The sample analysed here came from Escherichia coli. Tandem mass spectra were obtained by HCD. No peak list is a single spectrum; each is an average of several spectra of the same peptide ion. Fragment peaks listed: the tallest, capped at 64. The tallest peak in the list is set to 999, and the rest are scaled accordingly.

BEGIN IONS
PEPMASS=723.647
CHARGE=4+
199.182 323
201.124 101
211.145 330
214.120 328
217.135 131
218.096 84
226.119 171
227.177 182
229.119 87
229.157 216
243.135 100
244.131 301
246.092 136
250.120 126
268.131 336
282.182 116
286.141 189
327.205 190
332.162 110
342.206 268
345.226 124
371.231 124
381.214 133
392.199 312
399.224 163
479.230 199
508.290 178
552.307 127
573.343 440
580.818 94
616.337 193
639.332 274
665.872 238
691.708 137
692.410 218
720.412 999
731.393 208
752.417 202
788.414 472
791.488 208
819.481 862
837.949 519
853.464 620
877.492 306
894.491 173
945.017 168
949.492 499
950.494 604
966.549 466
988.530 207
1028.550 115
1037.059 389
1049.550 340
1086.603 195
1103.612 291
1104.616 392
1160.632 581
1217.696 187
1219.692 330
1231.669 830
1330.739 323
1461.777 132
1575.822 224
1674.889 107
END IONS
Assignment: KISPFFVPSTIVNMVAGHLTIMYGLR
Confidence: near certain
Lower-ranked matches: nothing close
Elemental formula: C135H215N33O33S2
Backbone bonds with an ion: 19 of 25
Taxon: Escherichia coli
Peak assignments: 201.12 int IS | 214.12 int VN | 218.10 int NM-CO | 246.09 int NM | 268.13 int PST-H2O | 286.14 int PST | 327.21 int IVN | 332.16 int SPF | 345.23 y3 | 392.20 int PFF | 399.22 int PSTI | 479.23 int SPFF | 508.29 y4 | 552.31 y9^2 | 573.34 b5 | 580.82 y10^2 | 616.34 y11^2 | 639.33 y5 | 665.87 y12^2 | 691.71 y19^3 | 692.41 a6 | 720.41 b6 | 731.39 y13^2 | 752.42 y6 | 788.41 y14^2 | 791.49 a7 | 819.48 b7 | 837.95 y15^2 | 853.46 y7 | 894.49 y16^2 | 945.02 y17^2 | 966.55 y8 | 988.53 y18^2 | 1028.55 y19-NH3^2 | 1037.06 y19^2 | 1086.60 y20^2 | 1103.61 y9 | 1104.62 b10 | 1160.63 y10 | 1217.70 b11 | 1231.67 y11 | 1330.74 y12 | 1461.78 y13 | 1575.82 y14 | 1674.89 y15